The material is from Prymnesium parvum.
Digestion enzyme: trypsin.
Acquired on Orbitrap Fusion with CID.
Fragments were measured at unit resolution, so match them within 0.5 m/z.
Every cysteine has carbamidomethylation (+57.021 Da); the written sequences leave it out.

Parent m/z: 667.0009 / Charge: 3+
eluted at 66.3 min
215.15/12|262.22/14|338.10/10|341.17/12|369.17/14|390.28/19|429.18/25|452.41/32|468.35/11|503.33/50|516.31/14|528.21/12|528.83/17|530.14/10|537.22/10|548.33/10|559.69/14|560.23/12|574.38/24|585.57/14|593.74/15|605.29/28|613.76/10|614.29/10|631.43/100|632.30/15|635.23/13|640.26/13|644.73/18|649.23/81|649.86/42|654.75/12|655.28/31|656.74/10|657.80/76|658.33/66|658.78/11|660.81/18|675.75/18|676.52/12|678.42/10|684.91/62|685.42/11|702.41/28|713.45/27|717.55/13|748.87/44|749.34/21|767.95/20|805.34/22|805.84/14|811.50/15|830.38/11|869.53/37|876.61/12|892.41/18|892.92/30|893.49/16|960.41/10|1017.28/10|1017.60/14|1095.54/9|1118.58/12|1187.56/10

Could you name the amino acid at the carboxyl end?
That is arginine (R).

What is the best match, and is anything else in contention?
ATGYHAAASPLEGAAGAIQSR [0.99]

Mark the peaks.
262.22  y2
390.28  y3
503.33  y4
574.38  y5
585.57  y12^2+ or b12^2+
613.76  b13^2+
631.43  y6
632.30  y6 isotope
649.23  b14^2+
684.91  b15^2+
702.41  y7
713.45  b16^2+
748.87  b17^2+
830.38  b9
869.53  b19^2+

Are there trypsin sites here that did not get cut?
Zero.